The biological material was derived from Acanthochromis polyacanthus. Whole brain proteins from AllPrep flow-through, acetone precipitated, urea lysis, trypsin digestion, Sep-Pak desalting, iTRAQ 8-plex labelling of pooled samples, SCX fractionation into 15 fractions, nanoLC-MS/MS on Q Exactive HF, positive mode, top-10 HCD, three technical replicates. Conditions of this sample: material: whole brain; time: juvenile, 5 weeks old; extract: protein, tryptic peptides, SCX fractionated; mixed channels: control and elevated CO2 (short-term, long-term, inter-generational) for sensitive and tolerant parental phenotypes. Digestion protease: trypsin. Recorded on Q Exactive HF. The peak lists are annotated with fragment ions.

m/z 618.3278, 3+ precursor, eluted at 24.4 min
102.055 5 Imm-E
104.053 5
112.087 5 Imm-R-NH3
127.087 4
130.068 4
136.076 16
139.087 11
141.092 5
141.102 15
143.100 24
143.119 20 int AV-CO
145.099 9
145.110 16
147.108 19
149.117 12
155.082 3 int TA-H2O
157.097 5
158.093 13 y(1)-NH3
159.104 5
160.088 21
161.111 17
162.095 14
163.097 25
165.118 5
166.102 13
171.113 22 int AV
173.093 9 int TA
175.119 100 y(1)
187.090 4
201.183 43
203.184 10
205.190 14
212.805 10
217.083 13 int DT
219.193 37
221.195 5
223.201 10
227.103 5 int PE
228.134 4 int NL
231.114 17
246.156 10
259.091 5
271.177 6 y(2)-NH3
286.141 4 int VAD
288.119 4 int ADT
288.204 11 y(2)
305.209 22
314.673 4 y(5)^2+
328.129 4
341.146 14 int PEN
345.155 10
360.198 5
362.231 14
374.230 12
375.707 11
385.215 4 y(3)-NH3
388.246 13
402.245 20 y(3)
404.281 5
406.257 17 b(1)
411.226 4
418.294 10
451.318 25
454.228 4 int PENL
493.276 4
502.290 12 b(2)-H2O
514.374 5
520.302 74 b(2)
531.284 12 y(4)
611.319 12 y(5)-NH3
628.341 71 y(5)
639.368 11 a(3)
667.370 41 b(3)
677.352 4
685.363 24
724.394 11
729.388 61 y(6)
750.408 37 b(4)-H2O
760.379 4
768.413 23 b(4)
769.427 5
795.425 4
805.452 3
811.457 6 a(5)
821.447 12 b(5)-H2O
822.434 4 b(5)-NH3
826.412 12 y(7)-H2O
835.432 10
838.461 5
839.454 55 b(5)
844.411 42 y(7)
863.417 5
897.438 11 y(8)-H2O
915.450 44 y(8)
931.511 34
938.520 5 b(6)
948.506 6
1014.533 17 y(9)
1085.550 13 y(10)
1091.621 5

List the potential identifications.
(itraq8)-TNFTAVADTPENLR (confidence 0.99)